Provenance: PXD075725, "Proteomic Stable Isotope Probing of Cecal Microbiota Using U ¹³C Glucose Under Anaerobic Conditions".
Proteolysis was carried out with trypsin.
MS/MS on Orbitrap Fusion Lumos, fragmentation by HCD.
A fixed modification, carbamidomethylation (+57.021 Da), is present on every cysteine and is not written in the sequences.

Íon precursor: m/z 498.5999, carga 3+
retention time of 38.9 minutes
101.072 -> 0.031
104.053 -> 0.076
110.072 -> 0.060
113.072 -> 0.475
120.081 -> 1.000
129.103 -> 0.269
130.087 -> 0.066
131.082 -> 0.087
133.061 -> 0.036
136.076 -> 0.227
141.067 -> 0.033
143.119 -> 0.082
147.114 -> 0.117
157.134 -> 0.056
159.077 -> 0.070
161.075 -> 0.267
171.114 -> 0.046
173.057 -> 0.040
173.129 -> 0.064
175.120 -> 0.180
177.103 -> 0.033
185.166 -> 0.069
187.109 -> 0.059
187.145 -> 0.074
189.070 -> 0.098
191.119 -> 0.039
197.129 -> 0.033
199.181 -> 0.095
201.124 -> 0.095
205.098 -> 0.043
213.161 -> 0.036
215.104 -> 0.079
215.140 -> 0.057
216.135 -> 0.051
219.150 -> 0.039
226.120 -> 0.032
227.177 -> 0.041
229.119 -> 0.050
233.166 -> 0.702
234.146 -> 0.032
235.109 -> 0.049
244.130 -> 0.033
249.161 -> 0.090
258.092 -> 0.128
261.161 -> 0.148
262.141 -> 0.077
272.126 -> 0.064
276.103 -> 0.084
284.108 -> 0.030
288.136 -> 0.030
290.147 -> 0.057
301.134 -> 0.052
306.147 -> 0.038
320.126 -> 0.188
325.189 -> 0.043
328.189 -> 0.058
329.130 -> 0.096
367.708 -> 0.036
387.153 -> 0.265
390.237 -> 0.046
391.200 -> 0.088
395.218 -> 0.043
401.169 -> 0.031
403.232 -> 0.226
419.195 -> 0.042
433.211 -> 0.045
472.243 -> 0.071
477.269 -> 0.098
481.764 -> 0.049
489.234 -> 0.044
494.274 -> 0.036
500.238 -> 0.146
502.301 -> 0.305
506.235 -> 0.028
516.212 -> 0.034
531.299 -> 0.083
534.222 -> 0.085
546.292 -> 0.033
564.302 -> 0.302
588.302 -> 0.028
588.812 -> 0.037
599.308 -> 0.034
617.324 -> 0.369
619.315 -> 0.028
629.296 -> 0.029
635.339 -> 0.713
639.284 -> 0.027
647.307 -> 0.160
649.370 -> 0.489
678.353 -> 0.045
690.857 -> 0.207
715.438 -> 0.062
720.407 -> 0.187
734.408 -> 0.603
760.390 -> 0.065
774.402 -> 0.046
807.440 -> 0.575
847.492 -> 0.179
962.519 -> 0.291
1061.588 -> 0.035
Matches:
  LFGDVDIVASSKDK (99%)
Chemical formula: C66H108N16O23
Calculated monoisotopic mass: 1492.7773 Da
Mass error: +0.4 ppm
Explained intensity: 58%
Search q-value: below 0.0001
Measured neutral mass: 1492.778 Da
Order not shown by the fragments: none
Fragment annotation:
147.11	y1
262.14	y2
390.24	y3
477.27	y4
564.30	y5
635.34	y6
734.41	y7
367.71	y7++
847.49	y8
962.52	y9
481.76	y9++
1061.59	y10
531.30	y10++
588.81	y11++
617.32	y12++
690.86	y13++
261.16	b2
433.21	b4
647.31	b6
760.39	b7
129.10	y1-H2O
130.09	y1-NH3
244.13	y2-H2O
187.11	y3-NH3++
546.29	y5-H2O
629.30	b6-H2O
233.17	a2
619.32	a6
131.08	internal AS-CO
141.07	internal AS-H2O
143.12	internal VA-CO
159.08	internal AS
171.11	internal VA
173.06	internal GD
177.10	internal FG-CO
185.17	internal IV-CO
201.12	internal DI-CO
205.10	internal FG
213.16	internal IV
215.10	internal DV
216.14	internal SK
229.12	internal DI
272.13	internal GDV
320.13	internal FGD
328.19	internal VDI
387.15	internal GDVD
419.20	internal FGDV
120.08	F immonium